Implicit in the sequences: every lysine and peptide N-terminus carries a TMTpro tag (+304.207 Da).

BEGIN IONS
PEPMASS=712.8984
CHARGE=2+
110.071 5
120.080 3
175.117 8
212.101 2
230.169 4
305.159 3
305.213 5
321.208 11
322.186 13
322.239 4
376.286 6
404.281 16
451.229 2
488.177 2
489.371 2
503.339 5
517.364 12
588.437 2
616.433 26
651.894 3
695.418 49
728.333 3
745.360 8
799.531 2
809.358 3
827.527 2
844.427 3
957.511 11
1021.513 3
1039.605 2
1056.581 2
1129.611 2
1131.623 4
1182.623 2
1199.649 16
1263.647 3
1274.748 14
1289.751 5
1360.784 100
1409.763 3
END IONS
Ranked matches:
- VIVPNM[Oxidation]EFR - very strong
Mods: oxidation on M6 | Elemental formula: C58[13C]7H106N14[15N]2O17S | Mass error: +0.3 ppm | Matched intensity: 37% | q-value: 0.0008 | Protein: Exportin-2 (Cse1l, Q9ERK4) | Precursor neutral mass: 1423.782 Da
Labelled peaks: 175.12 y1+ | 322.19 y2+ | 451.23 y3+ | 809.36 y6+ | 1021.51 y8+ | 404.28 b1+ | 517.36 b2+ | 616.43 b3+ | 827.53 b5+ | 305.16 y2-NH3+ | 745.36 y6-CH4SO+ | 844.43 y7-CH4SO+ | 957.51 y8-CH4SO+ | 1039.61 b7-CH4SO+ | 376.29 a1+ | 489.37 a2+ | 588.44 a3+ | 799.53 a5+ | 488.18 internal-PNM[Oxidation]E | 120.08 imm(F) | 305.21 cleaved tag

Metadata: The sample was taken from Mus musculus. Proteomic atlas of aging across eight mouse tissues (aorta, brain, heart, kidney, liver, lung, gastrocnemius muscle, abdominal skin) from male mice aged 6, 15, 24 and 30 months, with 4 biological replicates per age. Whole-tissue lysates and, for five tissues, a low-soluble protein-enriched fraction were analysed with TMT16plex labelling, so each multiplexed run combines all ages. Conditions of this sample: strain: C57BL/6J; genotype: wild type; mixed in run: ages 6, 15, 24 and 30 months. Digestion protease: trypsin. Acquisition was done on Orbitrap Fusion Lumos.